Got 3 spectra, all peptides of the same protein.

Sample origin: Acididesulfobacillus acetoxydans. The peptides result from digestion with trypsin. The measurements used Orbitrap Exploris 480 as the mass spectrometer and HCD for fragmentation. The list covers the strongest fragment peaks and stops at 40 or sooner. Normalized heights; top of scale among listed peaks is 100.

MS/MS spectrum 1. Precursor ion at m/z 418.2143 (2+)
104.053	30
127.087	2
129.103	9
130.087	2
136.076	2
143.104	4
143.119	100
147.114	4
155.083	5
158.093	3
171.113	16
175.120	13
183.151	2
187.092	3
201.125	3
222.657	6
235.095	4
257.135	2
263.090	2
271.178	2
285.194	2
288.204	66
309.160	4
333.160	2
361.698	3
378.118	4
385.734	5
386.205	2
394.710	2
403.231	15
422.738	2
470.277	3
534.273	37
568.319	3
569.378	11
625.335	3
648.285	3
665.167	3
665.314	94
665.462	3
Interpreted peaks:
  175.120 y1
  288.204 y2
  403.231 y3
  534.273 y4
  665.314 y5
  333.160 y5²⁺
  171.113 b2
  158.093 y1-NH3
  271.178 y2-NH3
  386.205 y3-NH3
  648.285 y5-NH3
  143.119 a2
  235.095 internal-MM-CO
  263.090 internal-MM
  378.118 internal-MMD
  104.053 immonium M
Match: GIMMDLR [almost certain]

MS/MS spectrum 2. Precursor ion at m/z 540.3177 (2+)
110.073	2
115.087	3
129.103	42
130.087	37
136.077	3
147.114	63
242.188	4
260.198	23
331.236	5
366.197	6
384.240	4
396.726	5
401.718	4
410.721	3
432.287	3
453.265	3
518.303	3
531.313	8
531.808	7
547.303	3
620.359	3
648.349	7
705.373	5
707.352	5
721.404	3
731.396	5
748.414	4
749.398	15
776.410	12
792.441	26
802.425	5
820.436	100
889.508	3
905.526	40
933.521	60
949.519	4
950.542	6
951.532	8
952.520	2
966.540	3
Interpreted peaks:
  147.114 y1
  260.198 y2
  331.236 y3
  432.287 y4
  966.540 y8
  384.240 b3
  547.303 b4
  648.349 b5
  749.398 b6
  820.436 b7
  410.721 b7²⁺
  933.521 b8
  129.103 y1-H2O
  130.087 y1-NH3
  242.188 y2-H2O
  949.519 y8-NH3
  366.197 b6-H2O²⁺
  802.425 b7-H2O
  401.718 b7-H2O²⁺
  620.359 a5
  721.404 a6
  792.441 a7
  905.526 a8
  531.313 p-H2O²⁺
  531.808 p-NH3²⁺
  136.077 immonium Y
Match: LNRYTTALK [almost certain]

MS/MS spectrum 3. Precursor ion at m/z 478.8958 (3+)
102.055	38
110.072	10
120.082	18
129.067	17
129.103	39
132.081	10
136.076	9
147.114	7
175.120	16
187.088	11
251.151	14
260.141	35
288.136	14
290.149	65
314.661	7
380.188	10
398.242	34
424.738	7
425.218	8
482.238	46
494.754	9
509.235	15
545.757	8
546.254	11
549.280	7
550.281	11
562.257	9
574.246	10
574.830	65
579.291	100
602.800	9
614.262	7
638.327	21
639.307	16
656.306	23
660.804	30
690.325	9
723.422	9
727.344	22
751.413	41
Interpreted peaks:
  175.120 y1
  425.218 y3
  482.238 y4
  579.291 y5
  290.149 y5²⁺
  251.151 b2
  509.235 b4
  656.306 b5
  727.344 b6
  690.325 y6-H2O
  102.055 immonium E
  110.072 immonium H
  120.082 immonium F
  136.076 immonium Y
Match: IHEEFAEPGSYR [almost certain]

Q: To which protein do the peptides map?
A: Uroporphyrinogen decarboxylase (DEACI_1430, A0A8S0XW31).

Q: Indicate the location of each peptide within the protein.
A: LNRYTTALK (13-21), IHEEFAEPGSYR (137-148), GIMMDLR (204-210).

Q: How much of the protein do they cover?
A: Residue count: 28 covered of 391 total (7%).